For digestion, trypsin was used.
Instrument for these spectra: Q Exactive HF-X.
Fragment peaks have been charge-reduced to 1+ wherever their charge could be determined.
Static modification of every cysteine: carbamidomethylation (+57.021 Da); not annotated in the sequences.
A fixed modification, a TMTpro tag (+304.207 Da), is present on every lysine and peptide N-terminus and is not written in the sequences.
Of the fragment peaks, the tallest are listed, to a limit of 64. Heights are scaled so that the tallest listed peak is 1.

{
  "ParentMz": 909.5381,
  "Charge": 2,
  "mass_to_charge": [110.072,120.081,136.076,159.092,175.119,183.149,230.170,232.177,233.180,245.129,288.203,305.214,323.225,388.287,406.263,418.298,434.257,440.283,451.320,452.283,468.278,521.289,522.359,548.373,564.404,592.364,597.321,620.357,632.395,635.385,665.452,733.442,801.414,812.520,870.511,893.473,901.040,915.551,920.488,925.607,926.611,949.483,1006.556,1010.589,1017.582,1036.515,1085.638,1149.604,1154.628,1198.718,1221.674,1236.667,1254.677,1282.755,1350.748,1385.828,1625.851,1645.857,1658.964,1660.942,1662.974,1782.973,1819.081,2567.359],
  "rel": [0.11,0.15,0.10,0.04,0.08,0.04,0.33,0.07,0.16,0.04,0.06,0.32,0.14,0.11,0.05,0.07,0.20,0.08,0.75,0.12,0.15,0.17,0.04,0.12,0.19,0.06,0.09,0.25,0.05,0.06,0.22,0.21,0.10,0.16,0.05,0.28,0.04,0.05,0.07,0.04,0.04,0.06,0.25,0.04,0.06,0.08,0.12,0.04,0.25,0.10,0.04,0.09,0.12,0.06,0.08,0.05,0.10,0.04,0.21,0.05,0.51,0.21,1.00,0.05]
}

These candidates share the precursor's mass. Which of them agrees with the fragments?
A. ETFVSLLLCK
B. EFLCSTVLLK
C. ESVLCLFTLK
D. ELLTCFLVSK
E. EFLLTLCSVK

Which one? C, ESVLCLFTLK.

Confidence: confident, 99%
Peak annotations: 120.08 (imm(F)) | 305.21 (intact tag) | 406.26 (a1+) | 434.26 (b1+) | 451.32 (y1+) | 521.29 (b2+) | 564.40 (y2+) | 592.36 (a3+) | 620.36 (b3+) | 665.45 (y3+) | 733.44 (b4+) | 812.52 (y4+) | 893.47 (b5+) | 925.61 (y5+) | 926.61 (y5+ isotope) | 1006.56 (b6+) | 1085.64 (y6+) | 1198.72 (y7+) | 1236.67 (b8-H2O+) | 1254.68 (b8+)